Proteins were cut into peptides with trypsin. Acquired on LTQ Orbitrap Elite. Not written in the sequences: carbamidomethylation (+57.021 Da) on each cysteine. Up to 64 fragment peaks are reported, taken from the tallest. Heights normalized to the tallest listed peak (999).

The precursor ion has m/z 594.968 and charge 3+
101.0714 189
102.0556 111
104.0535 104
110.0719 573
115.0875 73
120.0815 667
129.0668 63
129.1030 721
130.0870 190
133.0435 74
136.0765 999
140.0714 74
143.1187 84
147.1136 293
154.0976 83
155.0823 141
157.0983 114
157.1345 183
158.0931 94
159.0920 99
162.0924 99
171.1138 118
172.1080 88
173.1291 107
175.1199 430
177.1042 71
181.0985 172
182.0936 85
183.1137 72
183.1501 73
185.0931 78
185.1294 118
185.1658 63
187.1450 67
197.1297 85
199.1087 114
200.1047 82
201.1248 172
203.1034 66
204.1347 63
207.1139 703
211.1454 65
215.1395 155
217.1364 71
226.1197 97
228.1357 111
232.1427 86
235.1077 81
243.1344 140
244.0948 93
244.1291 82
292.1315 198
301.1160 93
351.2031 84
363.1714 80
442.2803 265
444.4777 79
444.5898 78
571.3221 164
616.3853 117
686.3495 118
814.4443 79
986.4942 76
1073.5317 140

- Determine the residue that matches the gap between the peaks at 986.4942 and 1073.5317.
  The observed gap, 87.0375, agrees with the residue mass of serine (S), 87.0320.

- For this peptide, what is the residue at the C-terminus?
  Arginine [R].

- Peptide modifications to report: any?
  Nope.

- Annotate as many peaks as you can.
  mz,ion
175.1199,y1
232.1427,y2
442.2803,y4
571.3221,y5
686.3495,y6
814.4443,y7
986.4942,y9
1073.5317,y10
235.1077,b2
158.0931,y1-NH3
207.1139,a2
101.0714,imm Q
102.0556,imm E
120.0815,imm F
136.0765,imm Y

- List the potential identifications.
  1) SFYQALSGDKDEPLGR - 99%

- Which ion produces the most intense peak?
  m/z 136.0765: imm Y, the immonium ion of tyrosine.

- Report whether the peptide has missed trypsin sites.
  1; cleavage was missed after K10.